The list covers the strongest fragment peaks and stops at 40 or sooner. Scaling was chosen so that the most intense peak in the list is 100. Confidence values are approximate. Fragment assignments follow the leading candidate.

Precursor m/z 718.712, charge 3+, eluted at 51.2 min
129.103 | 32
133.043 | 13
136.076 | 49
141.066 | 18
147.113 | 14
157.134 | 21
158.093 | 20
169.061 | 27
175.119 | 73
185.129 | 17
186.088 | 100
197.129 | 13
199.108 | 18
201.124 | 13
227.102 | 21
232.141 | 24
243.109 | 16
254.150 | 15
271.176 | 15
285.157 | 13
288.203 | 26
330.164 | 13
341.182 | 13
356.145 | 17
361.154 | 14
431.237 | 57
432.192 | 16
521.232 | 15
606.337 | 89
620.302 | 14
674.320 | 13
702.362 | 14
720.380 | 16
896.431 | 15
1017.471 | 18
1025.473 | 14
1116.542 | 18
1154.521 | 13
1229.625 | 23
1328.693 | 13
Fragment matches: y1 = 147.11 | y6 = 606.34 | y7 = 720.38 | y9 = 1017.47 | y10 = 1116.54 | y11 = 1229.63 | y12 = 1328.69 | b2 = 186.09 | y1-H2O = 129.10 | y2-NH3 = 201.12 | b2-NH3 = 169.06 | a2 = 158.09 | a3 = 271.18 | AGN internal = 243.11 | GNL internal = 285.16 | Imm-C(cam) = 133.04
Top hit: ANITAAGNLVLVC[+57.0215]HNPPHGAK - 90%
Modifications: carbamidomethylation on C13 | Formula: C93H152N30O27S | Share of listed intensity explained: 46% | Bonds covered: 8 of 20 | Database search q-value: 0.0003 | Protein: Serine/threonine protein phosphatase family protein (TDE_2514, Q73JU7) | Protein positions: 126-146 | Organism: Treponema denticola

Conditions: Origin (species): Treponema denticola ATCC 35405. The protein sample was treated with trypsin for digestion. For these measurements the instrument was Q Exactive and fragmentation was done by HCD.